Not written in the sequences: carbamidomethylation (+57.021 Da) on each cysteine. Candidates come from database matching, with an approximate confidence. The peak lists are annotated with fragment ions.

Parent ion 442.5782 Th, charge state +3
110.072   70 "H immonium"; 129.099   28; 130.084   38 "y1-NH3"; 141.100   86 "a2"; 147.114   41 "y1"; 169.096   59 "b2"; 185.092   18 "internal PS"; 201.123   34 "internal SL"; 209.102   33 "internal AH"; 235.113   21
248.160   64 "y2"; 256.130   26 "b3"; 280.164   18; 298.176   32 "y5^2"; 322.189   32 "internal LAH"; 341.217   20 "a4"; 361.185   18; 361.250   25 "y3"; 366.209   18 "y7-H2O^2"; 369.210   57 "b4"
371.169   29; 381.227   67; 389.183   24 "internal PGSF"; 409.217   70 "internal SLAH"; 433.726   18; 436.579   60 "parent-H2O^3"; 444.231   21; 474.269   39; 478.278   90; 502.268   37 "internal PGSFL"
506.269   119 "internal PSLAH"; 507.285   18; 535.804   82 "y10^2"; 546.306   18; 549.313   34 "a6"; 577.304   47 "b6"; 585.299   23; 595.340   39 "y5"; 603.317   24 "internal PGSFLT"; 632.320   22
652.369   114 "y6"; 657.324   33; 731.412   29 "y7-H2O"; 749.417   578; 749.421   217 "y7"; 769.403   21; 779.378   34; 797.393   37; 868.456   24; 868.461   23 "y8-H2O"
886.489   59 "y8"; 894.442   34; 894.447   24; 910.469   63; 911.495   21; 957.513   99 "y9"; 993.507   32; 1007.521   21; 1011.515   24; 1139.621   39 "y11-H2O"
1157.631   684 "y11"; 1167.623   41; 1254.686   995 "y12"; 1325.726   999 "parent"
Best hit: APSLAHPGSFLTK
ID confidence: 0.99
Lower-ranked matches: n/a
Formula: C61H96N16O17; Error: -0.9 ppm; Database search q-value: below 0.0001; Order not shown by the fragments: S9-F10

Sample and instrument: Species sampled: Sus scrofa domesticus. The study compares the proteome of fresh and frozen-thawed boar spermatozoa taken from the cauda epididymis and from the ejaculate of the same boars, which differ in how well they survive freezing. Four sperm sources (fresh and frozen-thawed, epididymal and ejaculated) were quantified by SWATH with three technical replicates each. The protease here was trypsin. Mass spectrometer: TripleTOF 5600.